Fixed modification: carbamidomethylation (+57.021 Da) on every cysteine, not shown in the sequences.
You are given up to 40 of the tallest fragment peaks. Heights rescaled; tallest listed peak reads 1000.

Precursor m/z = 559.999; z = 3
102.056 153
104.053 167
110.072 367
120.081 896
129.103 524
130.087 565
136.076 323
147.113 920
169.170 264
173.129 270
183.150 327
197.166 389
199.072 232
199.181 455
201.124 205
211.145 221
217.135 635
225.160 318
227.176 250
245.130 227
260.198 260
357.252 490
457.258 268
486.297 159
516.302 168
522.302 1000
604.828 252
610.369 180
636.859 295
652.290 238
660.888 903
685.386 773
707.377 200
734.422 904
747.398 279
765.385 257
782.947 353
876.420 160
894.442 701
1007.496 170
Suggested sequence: LPFTVVHEREIPLK
Match confidence: 99%
Theoretical neutral mass: 1676.9614 Da
Share of listed intensity explained: 61%
Species: Homo sapiens
Order not shown by the fragments: V5-E10
Peaks accounted for:
147.113,y1+
260.198,y2+
357.252,y3+
610.369,y10++
660.888,y11++
734.422,y12++
782.947,y13++
522.302,y13+++
211.145,b2+
604.828,b10++
129.103,y1-H2O+
130.087,y1-NH3+
183.150,a2+
173.129,TV-CO internal
201.124,TV internal
217.135,PF-CO internal
245.130,PF internal
102.056,E immonium
110.072,H immonium
120.081,F immonium

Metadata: Taxonomy: Homo sapiens. Sample details: method: Q Exactive, LC-MS/MS. Cleavage enzyme: trypsin. These are HCD spectra.